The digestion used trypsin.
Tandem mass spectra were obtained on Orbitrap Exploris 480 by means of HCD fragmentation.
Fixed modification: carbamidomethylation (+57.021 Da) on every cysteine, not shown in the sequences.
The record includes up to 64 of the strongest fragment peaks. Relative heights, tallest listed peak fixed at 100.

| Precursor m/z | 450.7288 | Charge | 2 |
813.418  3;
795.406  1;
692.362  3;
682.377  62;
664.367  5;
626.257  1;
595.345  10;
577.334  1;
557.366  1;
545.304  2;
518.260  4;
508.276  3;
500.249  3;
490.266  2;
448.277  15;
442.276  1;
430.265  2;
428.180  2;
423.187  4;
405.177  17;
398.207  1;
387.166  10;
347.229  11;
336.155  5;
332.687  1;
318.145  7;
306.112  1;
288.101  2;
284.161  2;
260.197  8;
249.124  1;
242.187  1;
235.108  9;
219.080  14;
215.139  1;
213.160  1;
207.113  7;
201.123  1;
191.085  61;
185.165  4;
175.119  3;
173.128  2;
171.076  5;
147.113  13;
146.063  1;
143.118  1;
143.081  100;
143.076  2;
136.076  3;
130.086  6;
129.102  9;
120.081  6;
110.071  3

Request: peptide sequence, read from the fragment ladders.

Precursor m/z 450.7288 at 2+ works out to 899.443 Da neutral mass.

y series, read from the C-terminus, beginning at water plus a proton (19.018):
y1 147.113: +128.095 = K
y2 260.197: +113.084 = L/I
y3 347.229: +87.032 = S
y4 448.277: +101.048 = T
y5 595.345: +147.068 = F
y6 682.377: +87.032 = S
y7 813.418: +131.041 = M
Gap from the last y ion to MH+: 87.03 = S

Reading the b ions from the N-terminus, with a proton (1.007) as the start:
b2 219.080: +218.073 = maybe A + M(+15.99), or M + S; order not shown
b3 306.112: +87.032 = S

With a calculated mass of 899.442 Da, SMSFTSIK is the matched peptide. Caveat: nothing in these steps tells L from I.

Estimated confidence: 0.99
Peak assignments:
682.377  y6+
191.085  a2+
448.277  y4+
219.080  b2+
147.113  y1+
347.229  y3+
595.345  y5+
129.102  y1-H2O+
235.108  internal-SF
260.197  y2+
207.113  internal-SF-CO
318.145  internal-SFT-H2O
130.086  y1-NH3+
120.081  immonium F
336.155  internal-SFT
664.367  y6-H2O+
423.187  internal-SFTS
813.418  y7+
173.128  internal-SI-CO
288.101  b3-H2O+
430.265  y4-H2O+
332.687  y6-H2O++
577.334  y5-H2O+
306.112  b3+
242.187  y2-H2O+
795.406  y7-H2O+
398.207  y7-H2O++
201.123  internal-SI
249.124  internal-FT